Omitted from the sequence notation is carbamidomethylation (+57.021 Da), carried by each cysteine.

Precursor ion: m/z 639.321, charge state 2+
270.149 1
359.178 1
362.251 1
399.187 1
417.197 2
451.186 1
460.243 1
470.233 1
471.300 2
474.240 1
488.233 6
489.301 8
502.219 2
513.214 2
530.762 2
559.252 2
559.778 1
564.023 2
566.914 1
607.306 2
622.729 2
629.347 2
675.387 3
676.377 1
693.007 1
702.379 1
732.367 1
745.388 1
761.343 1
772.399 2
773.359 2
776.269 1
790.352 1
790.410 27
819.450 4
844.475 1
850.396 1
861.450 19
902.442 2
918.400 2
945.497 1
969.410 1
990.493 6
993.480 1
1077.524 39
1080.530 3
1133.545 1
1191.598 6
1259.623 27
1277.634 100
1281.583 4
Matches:
1. SLSEADWQK(+86.04)K (prob. 85%)
2. SLSEADWQKK(+86.04) (prob. 5%)
The doubt is over which residue is modified.
Mods: hydroxyisobutyrylation on K9
Formula: C56H88N14O20
Calculated monoisotopic mass: 1276.6299 Da
Backbone bonds with an ion: 6 of 9
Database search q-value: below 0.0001
Protein's organism: Mus musculus
Precursor neutral mass: 1276.627 Da
Residues the ladder does not order: S1-L2, Q8-K10
Ions assigned under the best match: [(270.149, "b3-H2O+"), (399.187, "b4-H2O+"), (417.197, "b4+"), (460.243, "a5+"), (470.233, "b5-H2O+"), (488.233, "b5+"), (489.301, "y3+"), (675.387, "y4+"), (772.399, "y5-H2O+"), (790.410, "y5+"), (861.450, "y6+"), (990.493, "y7+"), (1077.524, "y8+"), (1277.634, "parent+")]

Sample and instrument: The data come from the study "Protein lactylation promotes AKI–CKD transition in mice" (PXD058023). The sample was taken from Mus musculus. Experimental condition: material: kidney. Digested with trypsin. Data were collected on timsTOF Pro. Processing: isotope clusters collapsed and converted to charge 1; other peaks left as measured.